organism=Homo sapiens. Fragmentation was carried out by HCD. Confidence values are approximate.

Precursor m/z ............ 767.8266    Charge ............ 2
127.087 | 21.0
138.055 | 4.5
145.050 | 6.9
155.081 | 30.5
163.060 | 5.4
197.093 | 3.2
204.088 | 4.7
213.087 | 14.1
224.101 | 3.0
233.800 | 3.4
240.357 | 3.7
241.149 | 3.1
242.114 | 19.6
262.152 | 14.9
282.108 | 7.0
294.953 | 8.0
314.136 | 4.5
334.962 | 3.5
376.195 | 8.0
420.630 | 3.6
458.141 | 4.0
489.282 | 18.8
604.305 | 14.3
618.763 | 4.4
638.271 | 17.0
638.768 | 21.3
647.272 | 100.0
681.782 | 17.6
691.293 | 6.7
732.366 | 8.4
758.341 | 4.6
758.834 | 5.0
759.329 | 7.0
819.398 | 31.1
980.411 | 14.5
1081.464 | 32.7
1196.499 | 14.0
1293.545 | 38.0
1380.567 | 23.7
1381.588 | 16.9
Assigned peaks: 262.152 [y2 +SR], 376.195 [y3 +N], 489.282 [y4 +L], 604.305 [y5 +D], 980.411 [y8 +C(+57.02)SQ(+0.98)], 1081.464 [y9 +T], 1196.499 [y10 +D], 1293.545 [y11 +P], 647.272 [y11^2], 1380.567 [y12 +S], 155.081 [b2 +GP], 242.114 [b3 +S], 638.271 [y11-H2O^2], 638.768 [y11-NH3^2], 681.782 [y12-H2O^2], 224.101 [b3-H2O], 127.087 [a2], 758.834 [prec-H2O^2], 213.087 [int. PD], 314.136 [int. PDT]
Plausible peptides:
  GPSPDTC(+57.02)SQ(+0.98)DLNSR, probability 99%
Elemental formula: C59H95N19O27S
Theoretical neutral mass: 1533.6366 Da
Cleavages seen: 9 of 13
Protein: Cystatin-F (CST7, O76096)
Taxon: Homo sapiens
Order taken from the database: G1-P2, C7-Q9, S13-R14